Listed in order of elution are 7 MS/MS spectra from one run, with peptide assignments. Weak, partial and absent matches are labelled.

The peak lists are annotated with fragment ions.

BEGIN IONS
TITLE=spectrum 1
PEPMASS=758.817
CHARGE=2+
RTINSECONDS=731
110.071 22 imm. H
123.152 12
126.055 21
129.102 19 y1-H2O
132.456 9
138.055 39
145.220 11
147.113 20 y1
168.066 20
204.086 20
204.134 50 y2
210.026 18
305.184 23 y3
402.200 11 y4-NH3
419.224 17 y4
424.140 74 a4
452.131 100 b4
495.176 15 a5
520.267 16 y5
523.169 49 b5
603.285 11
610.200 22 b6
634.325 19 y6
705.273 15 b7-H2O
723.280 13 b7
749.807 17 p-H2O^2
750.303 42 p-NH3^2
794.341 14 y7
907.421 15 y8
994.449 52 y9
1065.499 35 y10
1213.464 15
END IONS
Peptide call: C[+57.0215]N[-17.0265]GHASLC[+57.0215]NTNTGK (leaning, 70%)
Precursor neutral mass: 1515.619 Da

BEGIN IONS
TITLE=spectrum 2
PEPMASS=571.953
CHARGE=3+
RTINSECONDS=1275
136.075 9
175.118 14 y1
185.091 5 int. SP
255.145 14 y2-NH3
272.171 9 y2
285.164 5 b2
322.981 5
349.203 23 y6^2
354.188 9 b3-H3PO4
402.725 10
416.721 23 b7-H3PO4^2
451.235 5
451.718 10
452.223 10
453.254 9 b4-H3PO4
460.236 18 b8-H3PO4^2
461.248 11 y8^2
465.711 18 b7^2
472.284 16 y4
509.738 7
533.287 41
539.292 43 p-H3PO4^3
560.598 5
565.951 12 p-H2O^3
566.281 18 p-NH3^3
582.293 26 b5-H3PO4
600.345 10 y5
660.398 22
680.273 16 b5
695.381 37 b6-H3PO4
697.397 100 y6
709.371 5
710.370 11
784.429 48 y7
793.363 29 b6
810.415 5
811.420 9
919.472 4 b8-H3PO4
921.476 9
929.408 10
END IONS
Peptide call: RQS[+79.9663]VELHSPQSLPR (confident, 98%)
Mods: phosphorylation on S3 | Cleavages seen: 9 of 13 | Precursor neutral mass: 1712.837 Da

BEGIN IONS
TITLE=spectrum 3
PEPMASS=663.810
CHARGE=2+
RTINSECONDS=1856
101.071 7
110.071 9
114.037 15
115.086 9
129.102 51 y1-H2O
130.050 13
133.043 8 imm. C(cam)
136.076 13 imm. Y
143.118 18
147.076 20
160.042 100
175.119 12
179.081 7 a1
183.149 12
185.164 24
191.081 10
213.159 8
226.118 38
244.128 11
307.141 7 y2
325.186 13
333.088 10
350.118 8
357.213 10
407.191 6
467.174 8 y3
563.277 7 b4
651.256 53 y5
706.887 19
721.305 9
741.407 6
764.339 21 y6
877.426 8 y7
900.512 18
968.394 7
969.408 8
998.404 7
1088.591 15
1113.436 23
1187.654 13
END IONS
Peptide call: [+43.0058]-YDKIIPSC[+57.0215]C[+57.0215]K (leaning, 70%); or YDK[+43.0058]IIPSC[+57.0215]C[+57.0215]K (doubtful, 15%)
Same sequence; the site is what is uncertain.
Precursor neutral mass: 1325.605 Da

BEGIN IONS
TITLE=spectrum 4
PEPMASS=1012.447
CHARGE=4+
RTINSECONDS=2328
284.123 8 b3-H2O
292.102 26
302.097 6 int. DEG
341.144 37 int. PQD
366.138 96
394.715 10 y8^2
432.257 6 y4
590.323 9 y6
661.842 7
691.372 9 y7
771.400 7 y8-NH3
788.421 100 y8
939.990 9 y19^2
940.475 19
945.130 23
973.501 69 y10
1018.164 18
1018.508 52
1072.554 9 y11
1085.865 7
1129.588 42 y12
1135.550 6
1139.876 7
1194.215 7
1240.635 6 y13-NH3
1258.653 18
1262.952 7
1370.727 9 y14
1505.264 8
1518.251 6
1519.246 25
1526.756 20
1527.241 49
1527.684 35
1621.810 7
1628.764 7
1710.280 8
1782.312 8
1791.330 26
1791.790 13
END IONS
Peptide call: AETEDEDEGTEGEDEGAQWSPQDPALQGVGQPTGTGSIR at M+3 (tentative, 45%); or AETEDEDEGTEGEDEGAQWSPQDPALQ[+0.9840]GVGQPTGTGSIR at M+2 (doubtful, 10%)
Either deamidation, or the instrument picked a heavier isotope.
Precursor neutral mass: 4045.759 Da (M+3 peak)

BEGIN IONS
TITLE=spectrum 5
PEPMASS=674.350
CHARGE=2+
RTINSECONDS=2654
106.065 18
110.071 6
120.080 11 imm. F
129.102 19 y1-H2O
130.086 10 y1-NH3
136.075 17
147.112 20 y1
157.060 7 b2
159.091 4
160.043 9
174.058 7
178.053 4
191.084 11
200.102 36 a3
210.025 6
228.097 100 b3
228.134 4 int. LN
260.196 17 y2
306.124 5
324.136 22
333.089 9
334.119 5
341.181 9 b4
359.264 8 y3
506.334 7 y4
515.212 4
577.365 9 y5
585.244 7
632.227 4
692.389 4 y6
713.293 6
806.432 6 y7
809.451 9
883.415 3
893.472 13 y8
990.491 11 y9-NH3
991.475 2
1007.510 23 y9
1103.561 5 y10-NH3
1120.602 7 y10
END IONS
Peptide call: [+27.9949]-AGALNSNDAFVLK (fairly confident, 85%)
Mods: formylation on the N-terminus | Cleavages seen: 11 of 12 | Precursor neutral mass: 1346.685 Da

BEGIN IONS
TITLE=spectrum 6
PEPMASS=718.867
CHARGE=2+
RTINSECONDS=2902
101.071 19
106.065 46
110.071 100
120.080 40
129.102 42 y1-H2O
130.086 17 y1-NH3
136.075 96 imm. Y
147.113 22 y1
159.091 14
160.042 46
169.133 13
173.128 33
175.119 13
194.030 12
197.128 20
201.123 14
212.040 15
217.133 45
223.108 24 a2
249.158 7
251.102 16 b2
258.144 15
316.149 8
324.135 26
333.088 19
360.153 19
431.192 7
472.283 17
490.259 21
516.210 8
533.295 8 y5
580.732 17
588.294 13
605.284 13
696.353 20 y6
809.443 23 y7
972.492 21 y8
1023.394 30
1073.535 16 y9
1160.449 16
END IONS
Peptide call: YSLTYIYTGLS[+27.9949]K (tentative, 50%); or YSLTYIYT[+27.9949]GLSK (tentative, 40%)
Same sequence; the site is what is uncertain.
Precursor neutral mass: 1435.719 Da

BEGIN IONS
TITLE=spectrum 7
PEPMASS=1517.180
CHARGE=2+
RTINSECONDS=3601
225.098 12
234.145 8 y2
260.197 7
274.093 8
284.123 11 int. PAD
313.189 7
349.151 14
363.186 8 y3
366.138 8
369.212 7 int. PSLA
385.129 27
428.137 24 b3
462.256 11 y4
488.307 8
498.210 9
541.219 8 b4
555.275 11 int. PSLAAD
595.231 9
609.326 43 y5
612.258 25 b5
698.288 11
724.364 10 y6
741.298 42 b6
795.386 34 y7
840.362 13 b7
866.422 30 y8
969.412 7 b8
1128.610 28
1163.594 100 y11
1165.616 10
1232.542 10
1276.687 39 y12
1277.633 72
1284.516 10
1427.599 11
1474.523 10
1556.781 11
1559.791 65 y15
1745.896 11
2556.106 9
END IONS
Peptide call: [+43.0058]-SHC[+57.0215]IAEVENDEM[+15.9949]PADLPSLAADFVESK (leaning, 80%)
Precursor neutral mass: 3032.345 Da

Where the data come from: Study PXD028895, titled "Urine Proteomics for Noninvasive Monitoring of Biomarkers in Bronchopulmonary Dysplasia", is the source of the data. The sample was obtained from Homo sapiens. Sample conditions: material: urine; time: within 72 hours of birth; extract: MStern Blotting tryptic digest. Protein cleavage by trypsin. Peptides were fragmented with HCD and the spectra were recorded on Q Exactive.